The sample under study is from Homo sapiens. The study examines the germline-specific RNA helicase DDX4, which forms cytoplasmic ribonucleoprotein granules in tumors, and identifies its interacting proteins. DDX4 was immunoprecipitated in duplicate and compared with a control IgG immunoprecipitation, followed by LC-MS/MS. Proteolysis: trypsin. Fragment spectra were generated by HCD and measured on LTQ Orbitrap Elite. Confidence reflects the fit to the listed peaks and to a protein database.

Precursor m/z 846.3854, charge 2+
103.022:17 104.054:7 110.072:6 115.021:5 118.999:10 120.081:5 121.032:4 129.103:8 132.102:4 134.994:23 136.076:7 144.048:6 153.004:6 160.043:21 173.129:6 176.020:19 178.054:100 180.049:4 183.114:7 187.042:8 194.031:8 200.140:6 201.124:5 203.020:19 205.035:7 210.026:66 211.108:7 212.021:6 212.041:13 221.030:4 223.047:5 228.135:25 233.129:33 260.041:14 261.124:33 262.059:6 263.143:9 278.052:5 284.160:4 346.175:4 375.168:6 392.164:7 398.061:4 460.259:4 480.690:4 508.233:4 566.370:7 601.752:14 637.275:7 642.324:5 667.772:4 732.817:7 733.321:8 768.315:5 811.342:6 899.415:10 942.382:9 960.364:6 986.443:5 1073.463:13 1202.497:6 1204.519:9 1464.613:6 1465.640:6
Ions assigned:
132.102	y1
263.143	y2
642.324	y5
899.415	y7
986.443	y8
1073.463	y9
1204.519	y10
1464.613	y12
732.817	y12²⁺
228.135	b2
211.108	b2-NH3
200.140	a2
104.054	imm(M)
110.072	imm(H)
136.076	imm(Y)
733.321	y12²⁺ iso1
Proposed sequence: INPYMSSPC(+57.02)HIEMI
Conf.: 0.99
Other candidates: none found
Modifications: carbamidomethylation on C9
Elemental formula: C73H114N18O22S3
Theoretical neutral mass: 1690.7517 Da
Explained intensity: 19%
Bond coverage: 8 of 13
Taxon: Homo sapiens
Neutral mass: 1690.756 Da
Order not fixed by the main ion series: I1-N2, P3-Y4, P8-C9, H10-E12